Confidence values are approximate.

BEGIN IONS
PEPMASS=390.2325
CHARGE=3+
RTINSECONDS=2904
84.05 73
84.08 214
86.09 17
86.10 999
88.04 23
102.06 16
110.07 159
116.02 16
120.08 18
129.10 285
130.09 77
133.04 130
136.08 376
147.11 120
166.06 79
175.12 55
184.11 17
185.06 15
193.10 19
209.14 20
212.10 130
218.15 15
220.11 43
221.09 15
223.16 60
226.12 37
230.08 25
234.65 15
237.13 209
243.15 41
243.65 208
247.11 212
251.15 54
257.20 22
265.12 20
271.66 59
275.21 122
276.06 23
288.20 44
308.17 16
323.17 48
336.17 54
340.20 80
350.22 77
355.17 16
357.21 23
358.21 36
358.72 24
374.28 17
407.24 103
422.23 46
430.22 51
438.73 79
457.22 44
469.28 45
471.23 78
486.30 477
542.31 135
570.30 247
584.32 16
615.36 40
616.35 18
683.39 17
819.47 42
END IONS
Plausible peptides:
1. VHIGYLPNKK	almost certain
Molecular formula: C55H89N15O13
Calculated mass: 1167.6764 Da
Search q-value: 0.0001
Protein's organism: Nematostella vectensis
Precursor neutral mass: 1167.676 Da
Fragment matches: 84.08 Imm-K-NH3, 86.10 Imm-L/I, 110.07 Imm-H, 129.10 y(1)-H2O, 130.09 y(1)-NH3, 136.08 Imm-Y, 147.11 y(1), 184.11 PN-CO internal, 193.10 GY-CO internal, 209.14 a(2), 212.10 PN internal, 221.09 GY internal, 223.16 HI-CO internal, 237.13 b(2), 243.15 NK internal, 243.65 y(4)(2+), 251.15 HI internal, 257.20 y(2)-H2O, 275.21 y(2), 308.17 HIG internal, 340.20 PNK internal, 350.22 b(3), 357.21 y(9)(3+), 407.24 b(4), 469.28 y(4)-NH3, 471.23 HIGY internal, 486.30 y(4), 542.31 a(5), 570.30 b(5), 683.39 b(6), 819.47 y(7)

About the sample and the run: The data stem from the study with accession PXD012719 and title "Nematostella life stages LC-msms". Organism: Nematostella vectensis. The protease here was trypsin. For these measurements the instrument was Q Exactive and fragmentation was done by HCD.